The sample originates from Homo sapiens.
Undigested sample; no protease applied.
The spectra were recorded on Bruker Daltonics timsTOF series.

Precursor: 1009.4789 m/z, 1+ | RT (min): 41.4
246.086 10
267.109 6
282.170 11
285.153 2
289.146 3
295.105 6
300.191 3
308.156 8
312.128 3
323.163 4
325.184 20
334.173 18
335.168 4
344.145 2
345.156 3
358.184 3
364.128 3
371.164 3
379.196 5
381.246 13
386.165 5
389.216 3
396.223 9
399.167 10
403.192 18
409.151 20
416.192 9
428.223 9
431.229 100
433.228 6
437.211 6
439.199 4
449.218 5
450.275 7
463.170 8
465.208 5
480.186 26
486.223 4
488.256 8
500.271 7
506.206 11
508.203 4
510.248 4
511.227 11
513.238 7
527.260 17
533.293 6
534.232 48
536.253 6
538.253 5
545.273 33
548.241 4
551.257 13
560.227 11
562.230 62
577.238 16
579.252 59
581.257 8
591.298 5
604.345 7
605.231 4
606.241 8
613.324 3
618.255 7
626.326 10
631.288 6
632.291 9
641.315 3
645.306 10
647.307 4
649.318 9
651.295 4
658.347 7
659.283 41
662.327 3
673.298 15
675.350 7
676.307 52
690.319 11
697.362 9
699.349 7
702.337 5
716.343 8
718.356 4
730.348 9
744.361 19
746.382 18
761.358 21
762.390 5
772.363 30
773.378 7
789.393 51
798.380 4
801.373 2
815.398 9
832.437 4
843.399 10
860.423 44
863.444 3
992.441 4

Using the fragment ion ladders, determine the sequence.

Precursor at m/z 1009.4789 and 1+, hence neutral mass 1008.472 Da.

For the b series, read from the N-terminus and start from a proton (1.007):
b? 334.173: +333.166 = a mass that would fit F + W
b? 465.208: +131.035 = M
b? 579.252: +114.044 = N
b? 676.307: +97.055 = P
b? 789.393: +113.086 = L/I
b? 860.423: +71.030 = A
Delta mass, final b ion to full peptide (MH+ minus water): 131.05 = M

Sequence with mass gaps: [333.166]MNPLAM. Read L as L or I.

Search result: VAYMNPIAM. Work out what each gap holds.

Gap 333.166 -> VAY (333.169)
The peptide's calculated mass is 1008.477 Da.

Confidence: 0.99
Identified fragments: 246.09 (int. MN); 267.11 (int. YM-CO); 295.11 (int. YM); 325.18 (int. NPI); 334.17 (b3); 396.22 (int. NPIA); 409.15 (int. YMN); 431.23 (y4); 437.21 (a4); 465.21 (b4); 480.19 (int. AYMN); 506.21 (int. YMNP); 545.27 (y5); 551.26 (a5); 562.23 (b5-NH3); 579.25 (b5); 659.28 (b6-NH3); 676.31 (b6); 772.36 (b7-NH3); 773.38 (b7-NH3 M+1); 789.39 (b7); 832.44 (a8); 843.40 (b8-NH3); 860.42 (b8); 992.44 (precursor-NH3)